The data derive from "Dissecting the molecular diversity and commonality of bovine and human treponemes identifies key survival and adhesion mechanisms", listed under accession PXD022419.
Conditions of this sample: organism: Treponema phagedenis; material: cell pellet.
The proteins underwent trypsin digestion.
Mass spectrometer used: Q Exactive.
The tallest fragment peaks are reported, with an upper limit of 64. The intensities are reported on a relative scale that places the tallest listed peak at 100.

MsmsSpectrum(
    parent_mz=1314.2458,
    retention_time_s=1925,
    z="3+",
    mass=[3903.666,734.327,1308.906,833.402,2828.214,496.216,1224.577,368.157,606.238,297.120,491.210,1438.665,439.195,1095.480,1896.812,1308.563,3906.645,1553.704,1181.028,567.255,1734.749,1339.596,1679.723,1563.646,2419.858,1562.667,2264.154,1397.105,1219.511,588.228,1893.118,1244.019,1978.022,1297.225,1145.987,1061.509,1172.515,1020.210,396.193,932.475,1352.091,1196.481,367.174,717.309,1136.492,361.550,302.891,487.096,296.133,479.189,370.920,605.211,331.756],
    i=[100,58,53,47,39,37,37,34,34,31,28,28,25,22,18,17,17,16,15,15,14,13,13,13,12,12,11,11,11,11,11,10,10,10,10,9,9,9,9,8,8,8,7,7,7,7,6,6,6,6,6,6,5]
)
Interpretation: QQGAAGAGQTQDGGHTDAGPTHGTADDVDYEVVKDNDDK - fairly high
Modified residues: none
Calculated monoisotopic mass: 3939.7016 Da
Bonds covered: 12 of 38
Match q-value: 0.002
Residues whose order the peaks leave open: Q1-D12, G13-D17, A18-D26, N36-K39
Peak assignments: 296.13 is b3-H2O; 297.12 is b3-NH3; 367.17 is b4-H2O; 368.16 is b4-NH3; 439.20 is b5-NH3; 491.21 is y4; 496.22 is b6-NH3; 567.26 is b7-NH3; 588.23 is y5-H2O; 606.24 is y5; 717.31 is y6-NH3; 734.33 is y6; 833.40 is y7; 932.48 is y8; 1061.51 is y9; 1095.48 is b12-H2O; 1136.49 is y21-H2O²⁺; 1172.52 is y22-NH3²⁺; 1181.03 is y22²⁺; 1224.58 is y10; 1308.56 is precursor-NH3³⁺; 1308.91 is precursor-NH3³⁺+i; 1339.60 is y11; 1438.67 is y12; 1553.70 is y13; 1562.67 is b17-H2O; 1563.65 is b17-NH3; 1734.75 is y34-NH3²⁺; 2828.21 is y27